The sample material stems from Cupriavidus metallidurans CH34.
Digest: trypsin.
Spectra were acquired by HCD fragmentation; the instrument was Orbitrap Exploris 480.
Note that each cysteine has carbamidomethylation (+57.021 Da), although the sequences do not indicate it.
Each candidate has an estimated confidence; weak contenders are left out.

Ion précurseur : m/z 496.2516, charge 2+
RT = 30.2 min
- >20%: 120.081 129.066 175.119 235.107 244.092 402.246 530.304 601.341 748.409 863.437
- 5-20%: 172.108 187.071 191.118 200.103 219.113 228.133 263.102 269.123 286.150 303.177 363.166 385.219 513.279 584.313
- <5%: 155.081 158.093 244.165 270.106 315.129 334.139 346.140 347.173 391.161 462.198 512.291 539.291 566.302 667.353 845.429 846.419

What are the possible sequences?
GADFAQVQR (99%)

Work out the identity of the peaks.
Imm-F 120.081 | b2+ 129.066 | y1-NH3+ 158.093 | int AQ-CO 172.108 | y1+ 175.119 | int AD 187.071 | int FA-CO 191.118 | int AQ 200.103 | int FA 219.113 | int QV 228.133 | int DF-CO 235.107 | b3+ 244.092 | int DF 263.102 | y2-NH3+ 286.150 | y2+ 303.177 | int ADF 334.139 | int FAQ 347.173 | a4+ 363.166 | y3-NH3+ 385.219 | b4+ 391.161 | y3+ 402.246 | b5+ 462.198 | y4-H2O+ 512.291 | y4-NH3+ 513.279 | y4+ 530.304 | y5-NH3+ 584.313 | y5+ 601.341 | y6+ 748.409 | y7-H2O+ 845.429 | y7+ 863.437

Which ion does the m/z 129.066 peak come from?
The ion b2+ accounts for m/z 129.066: the first 2 residues (GA), charge 1+.

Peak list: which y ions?
y1, y2, y3, y4, y5, y6 and y7.

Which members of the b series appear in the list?
b2, b3, b4 and b5.

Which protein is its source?
Short-chain alcohol dehydrogenases SDR (Rmet_1035, Q1LPK5), residues 208 to 216.